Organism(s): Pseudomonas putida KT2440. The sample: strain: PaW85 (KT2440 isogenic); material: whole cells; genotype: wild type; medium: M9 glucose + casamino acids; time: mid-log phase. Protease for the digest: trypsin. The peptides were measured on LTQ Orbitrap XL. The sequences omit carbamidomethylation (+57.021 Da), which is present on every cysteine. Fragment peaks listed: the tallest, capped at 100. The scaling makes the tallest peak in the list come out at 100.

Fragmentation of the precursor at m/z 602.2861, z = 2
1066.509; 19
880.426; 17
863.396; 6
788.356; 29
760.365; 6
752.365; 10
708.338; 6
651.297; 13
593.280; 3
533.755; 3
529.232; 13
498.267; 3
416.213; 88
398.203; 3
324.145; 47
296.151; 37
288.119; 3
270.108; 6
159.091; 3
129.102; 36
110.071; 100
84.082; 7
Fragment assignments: imm(K-NH3) 84.082 | imm(H) 110.071 | y1-H2O+ 129.102 | imm(W) 159.091 | internal PGD 270.108 | a2+ 296.151 | b2+ 324.145 | y4-H2O+ 398.203 | y4+ 416.213 | b9++ 529.232 | y9++ 533.755 | precursor-H2O++ 593.280 | b5+ 651.297 | y7+ 752.365 | a6+ 760.365 | b6+ 788.356 | y8-NH3+ 863.396 | y8+ 880.426 | y9+ 1066.509
Putative peptide: HWQQAHPGDK
How sure: 0.99
Modified residues: none
Chemical formula: C53H74N18O15
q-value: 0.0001
From protein: Sulfate ABC transporter (sbp-II, Q88CK9)
Measured neutral mass: 1202.558 Da
Residues the ladder does not order: Q4-A5, P7-D9